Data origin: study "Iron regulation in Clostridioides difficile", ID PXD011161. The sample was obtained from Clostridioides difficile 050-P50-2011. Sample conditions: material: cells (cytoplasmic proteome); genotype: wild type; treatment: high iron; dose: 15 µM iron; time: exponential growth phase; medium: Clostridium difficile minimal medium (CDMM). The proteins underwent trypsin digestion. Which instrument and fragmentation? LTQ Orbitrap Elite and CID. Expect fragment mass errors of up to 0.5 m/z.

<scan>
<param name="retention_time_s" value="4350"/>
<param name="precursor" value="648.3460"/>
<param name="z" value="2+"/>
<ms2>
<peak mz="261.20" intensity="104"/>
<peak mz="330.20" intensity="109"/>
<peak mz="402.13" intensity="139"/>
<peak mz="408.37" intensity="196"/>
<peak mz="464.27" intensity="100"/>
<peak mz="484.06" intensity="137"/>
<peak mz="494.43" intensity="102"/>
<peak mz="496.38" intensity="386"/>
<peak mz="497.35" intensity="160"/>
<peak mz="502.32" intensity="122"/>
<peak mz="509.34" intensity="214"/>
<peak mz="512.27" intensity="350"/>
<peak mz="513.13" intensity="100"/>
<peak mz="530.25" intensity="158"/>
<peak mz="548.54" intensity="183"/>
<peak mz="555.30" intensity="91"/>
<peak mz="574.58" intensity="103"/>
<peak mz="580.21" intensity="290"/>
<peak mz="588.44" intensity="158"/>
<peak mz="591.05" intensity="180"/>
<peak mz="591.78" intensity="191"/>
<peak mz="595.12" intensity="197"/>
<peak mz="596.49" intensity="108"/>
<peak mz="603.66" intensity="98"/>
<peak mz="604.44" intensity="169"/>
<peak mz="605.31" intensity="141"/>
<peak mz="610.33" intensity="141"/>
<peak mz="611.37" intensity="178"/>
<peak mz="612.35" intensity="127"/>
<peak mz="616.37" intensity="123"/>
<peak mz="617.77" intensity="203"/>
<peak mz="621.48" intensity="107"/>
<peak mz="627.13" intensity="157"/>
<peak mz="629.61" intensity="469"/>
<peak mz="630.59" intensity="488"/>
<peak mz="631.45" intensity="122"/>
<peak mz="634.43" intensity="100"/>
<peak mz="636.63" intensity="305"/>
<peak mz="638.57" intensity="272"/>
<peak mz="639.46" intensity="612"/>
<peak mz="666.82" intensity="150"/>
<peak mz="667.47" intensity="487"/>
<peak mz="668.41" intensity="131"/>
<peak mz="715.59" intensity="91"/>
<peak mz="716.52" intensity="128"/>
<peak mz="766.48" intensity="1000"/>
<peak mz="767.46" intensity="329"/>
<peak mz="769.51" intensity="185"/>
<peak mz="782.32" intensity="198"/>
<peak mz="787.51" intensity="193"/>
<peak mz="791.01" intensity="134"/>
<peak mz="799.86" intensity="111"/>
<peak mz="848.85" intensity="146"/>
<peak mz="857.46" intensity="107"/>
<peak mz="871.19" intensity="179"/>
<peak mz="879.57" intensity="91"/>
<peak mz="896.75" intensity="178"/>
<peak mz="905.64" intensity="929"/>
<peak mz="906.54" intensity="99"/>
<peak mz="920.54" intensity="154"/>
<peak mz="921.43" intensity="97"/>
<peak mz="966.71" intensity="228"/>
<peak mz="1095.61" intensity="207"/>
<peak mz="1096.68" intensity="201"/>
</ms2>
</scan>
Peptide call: SLESIVSATFNK, probability 99%
Modified residues: none
Molecular formula: C57H94N14O20
Theoretical neutral mass: 1294.6769 Da
Mass error: +0.4 ppm
Intensity explained: 44%
Bonds covered: 9 of 11
From protein: ATP-dependent helicase/nuclease subunit A (addA, Q18AN9)
Protein positions: 317-328
Observed mass: 1294.677 Da
Order not shown by the fragments: S1-L2, N11-K12
Assigned peaks:
261.20 y_2 +NK
408.37 y_3 +F
509.34 y_4 +T
667.47 y_6 +SA
766.48 y_7 +V
879.57 y_8 +I
966.71 y_9 +S
484.06 y_9++
1095.61 y_10 +E
548.54 y_10++
330.20 b_3 +SLE
530.25 b_5 +SI
629.61 b_6 +V
716.52 b_7 +S
787.51 b_8 +A
512.27 b_5-H2O
611.37 b_6-H2O
769.51 b_8-H2O
502.32 a_5
639.46 parent-H2O++
513.13 b_5-H2O 13C
668.41 y_6 13C
767.46 y_7 13C